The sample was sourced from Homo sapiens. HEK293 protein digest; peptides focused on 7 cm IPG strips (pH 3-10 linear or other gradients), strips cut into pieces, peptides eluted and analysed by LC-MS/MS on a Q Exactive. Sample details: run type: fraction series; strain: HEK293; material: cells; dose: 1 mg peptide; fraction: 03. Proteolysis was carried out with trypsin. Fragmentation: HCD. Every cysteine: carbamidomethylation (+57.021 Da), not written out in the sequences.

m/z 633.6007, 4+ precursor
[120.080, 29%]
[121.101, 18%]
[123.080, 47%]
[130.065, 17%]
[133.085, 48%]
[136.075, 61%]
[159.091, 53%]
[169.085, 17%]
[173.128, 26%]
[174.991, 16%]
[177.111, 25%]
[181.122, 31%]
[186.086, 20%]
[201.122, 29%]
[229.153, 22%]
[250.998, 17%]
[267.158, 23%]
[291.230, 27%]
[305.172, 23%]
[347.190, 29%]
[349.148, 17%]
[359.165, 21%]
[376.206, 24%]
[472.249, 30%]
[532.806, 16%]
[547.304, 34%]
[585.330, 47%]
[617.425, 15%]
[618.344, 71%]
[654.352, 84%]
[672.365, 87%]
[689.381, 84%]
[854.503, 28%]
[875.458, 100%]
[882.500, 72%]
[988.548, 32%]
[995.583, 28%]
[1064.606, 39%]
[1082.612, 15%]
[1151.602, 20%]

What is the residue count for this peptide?
Number of residues: 23.

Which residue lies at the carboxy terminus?
Lysine [K].

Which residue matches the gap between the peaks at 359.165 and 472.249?
The two peaks differ by 113.084; this matches leucine or isoleucine (L/I), residue mass 113.084.

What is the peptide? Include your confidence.
RSDLLSPLLSLGQYLWAASLAEK
Estimated confidence: near certain, 99%

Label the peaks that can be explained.
immonium Y 136.075; immonium W 159.091; internal-LS-CO 173.128; internal-GQ 186.086; internal-LS 201.122; y3 347.190; internal-GQY 349.148; b3 359.165; b7-H2O^2 376.206; b4 472.249; b10-H2O^2 532.806; y5 547.304; b5 585.330; y6 618.344; b6-H2O 654.352; b6 672.365; y7 689.381; a8 854.503; y8 875.458; b8 882.500; y9 988.548; b9 995.583; b10-H2O 1064.606; b10 1082.612; y10 1151.602

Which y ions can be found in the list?
y3, y5, y6, y7, y8, y9 and y10.